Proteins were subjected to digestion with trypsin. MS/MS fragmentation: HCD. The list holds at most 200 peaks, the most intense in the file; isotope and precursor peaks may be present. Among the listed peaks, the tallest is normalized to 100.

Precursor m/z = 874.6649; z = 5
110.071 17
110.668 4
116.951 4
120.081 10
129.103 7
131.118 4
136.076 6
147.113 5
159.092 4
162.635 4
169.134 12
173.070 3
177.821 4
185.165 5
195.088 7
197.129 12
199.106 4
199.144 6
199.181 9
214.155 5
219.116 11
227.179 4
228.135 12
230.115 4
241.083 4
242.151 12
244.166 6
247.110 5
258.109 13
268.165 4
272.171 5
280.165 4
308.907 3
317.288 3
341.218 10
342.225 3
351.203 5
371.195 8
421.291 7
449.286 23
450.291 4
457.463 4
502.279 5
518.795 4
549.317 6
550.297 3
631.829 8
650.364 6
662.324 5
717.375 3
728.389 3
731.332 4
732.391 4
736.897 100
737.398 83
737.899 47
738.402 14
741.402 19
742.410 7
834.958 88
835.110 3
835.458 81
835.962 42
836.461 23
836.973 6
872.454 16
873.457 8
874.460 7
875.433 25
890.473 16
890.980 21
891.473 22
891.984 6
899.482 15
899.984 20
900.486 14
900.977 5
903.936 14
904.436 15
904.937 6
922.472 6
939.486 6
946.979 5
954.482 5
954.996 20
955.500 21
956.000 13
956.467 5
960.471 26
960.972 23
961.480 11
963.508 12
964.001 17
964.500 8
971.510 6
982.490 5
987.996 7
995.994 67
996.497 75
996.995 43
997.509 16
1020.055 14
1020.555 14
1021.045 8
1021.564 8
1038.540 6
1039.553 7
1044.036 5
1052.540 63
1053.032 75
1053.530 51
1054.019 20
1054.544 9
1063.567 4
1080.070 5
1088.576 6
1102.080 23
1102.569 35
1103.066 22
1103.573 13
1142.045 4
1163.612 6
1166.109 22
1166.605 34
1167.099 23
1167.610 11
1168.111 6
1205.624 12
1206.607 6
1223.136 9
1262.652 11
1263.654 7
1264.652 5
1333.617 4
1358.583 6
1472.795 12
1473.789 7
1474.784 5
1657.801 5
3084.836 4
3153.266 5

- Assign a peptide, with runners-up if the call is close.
  VVLHPDFNIQNYNHDIALVQLQEPVPLGPHVMPVC[+57.0215]LPR 99%

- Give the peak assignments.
  y13^2 736.897 | y15^2 834.958 | y13^2 isotope 737.398 | y15^2 isotope 835.458 | b17^2 isotope 996.497 | b18^2 isotope 1053.032 | b17^2 995.994 | b18^2 1052.540 | b18^2 2nd isotope 1053.530 | y13^2 2nd isotope 737.899 | b17^2 2nd isotope 996.995 | y15^2 2nd isotope 835.962 | b20^2 isotope 1166.605 | b16^2 960.471 | b20^2 2nd isotope 1167.099 | b19^2 1102.080 | b4 449.286 | y15^2 3rd isotope 836.461 | b16^2 isotope 960.972 | b20^2 1166.109 | y17-17^2 isotope 955.500 | y16-17^2 890.980 | y17-17^2 954.996 | y16^2 isotope 899.984 | y6 741.402 | Imm-H 110.071 | y16-18^2 890.473 | y7 872.454 | b15^2 isotope 904.436 | y16^2 899.482 | y16^2 2nd isotope 900.486 | y13^2 3rd isotope 738.402 | y18^2 1020.055 | b15^2 903.936 | y18^2 isotope 1020.555 | y17-17^2 2nd isotope 956.000 | int QE 258.109 | int IQ 242.151 | y17^2 963.508 | int NI 228.135 | int PV 197.129 | int PV-28 169.134 | y10 1205.624 | y13 1472.795 | b20^2 3rd isotope 1167.610 | y11 1262.652 | b16^2 2nd isotope 961.480 | int LVQ 341.218 | Imm-F 120.081 | y7 isotope 873.457 | y11^2 631.829 | int LQE 371.195 | a4 421.291 | y7 2nd isotope 874.460 | y6 isotope 742.410 | y11 isotope 1263.654 | y13 isotope 1473.789 | Imm-Y 136.076 | b15^2 2nd isotope 904.937 | b10 1163.612 | b2 199.144 | y8 971.510 | b8 922.472 | y2 272.171 | int PLGPH 502.279 | y11 2nd isotope 1264.652 | int IQ-28 214.155 | y13 2nd isotope 1474.784 | b18-17^2 1044.036 | y8-17 954.482 | int PLG 268.165 | int QE-28 230.115 | b4 isotope 450.291 | int LVQ isotope 342.225 | y13-17^2 728.389

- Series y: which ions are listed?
  y2, y6, y7, y8, y10, y11, y13, y15, y16, y17 and y18.

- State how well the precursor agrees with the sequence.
  The expected m/z is 874.6606, making the error +5.0 ppm.